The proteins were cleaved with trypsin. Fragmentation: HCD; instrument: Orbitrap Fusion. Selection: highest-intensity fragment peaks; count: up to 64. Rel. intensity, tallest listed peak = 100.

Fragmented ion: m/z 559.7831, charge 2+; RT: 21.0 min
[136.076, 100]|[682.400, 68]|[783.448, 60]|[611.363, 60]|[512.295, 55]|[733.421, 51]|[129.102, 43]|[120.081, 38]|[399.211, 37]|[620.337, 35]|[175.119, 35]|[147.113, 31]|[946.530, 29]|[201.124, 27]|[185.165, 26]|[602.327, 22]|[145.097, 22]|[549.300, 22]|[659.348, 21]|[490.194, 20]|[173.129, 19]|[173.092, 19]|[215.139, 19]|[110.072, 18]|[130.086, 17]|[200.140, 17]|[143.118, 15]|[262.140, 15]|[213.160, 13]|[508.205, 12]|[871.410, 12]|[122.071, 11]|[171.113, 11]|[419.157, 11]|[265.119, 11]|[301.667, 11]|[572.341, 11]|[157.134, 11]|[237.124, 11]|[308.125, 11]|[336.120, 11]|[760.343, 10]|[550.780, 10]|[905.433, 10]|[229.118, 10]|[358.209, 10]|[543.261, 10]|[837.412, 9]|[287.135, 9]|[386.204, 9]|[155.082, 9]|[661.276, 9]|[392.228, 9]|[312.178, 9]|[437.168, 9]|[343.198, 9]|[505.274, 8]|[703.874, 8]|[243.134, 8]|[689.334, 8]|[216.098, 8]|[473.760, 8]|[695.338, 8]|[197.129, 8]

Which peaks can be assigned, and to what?
  175.119 y1+
  312.178 y2+
  399.211 y3+
  512.295 y4+
  611.363 y5+
  682.400 y6+
  783.448 y7+
  392.228 y7++
  473.760 y8++
  336.120 b3+
  437.168 b4+
  508.205 b5+
  419.157 b4-H2O+
  490.194 b5-H2O+
  308.125 a3+
  550.780 precursor-H2O++
  143.118 internal AV-CO
  145.097 internal TA-CO
  155.082 internal TA-H2O
  171.113 internal AV
  173.092 internal TA
  173.129 internal IS-CO
  185.165 internal VI-CO
  201.124 internal IS
  213.160 internal VI
  237.124 internal YT-CO
  265.119 internal YT
  110.072 immonium H
  136.076 immonium Y

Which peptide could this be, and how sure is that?
N[Deamidated]GYTAVISHR 0.99

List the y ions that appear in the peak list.
y1, y2, y3, y4, y5, y6, y7 and y8.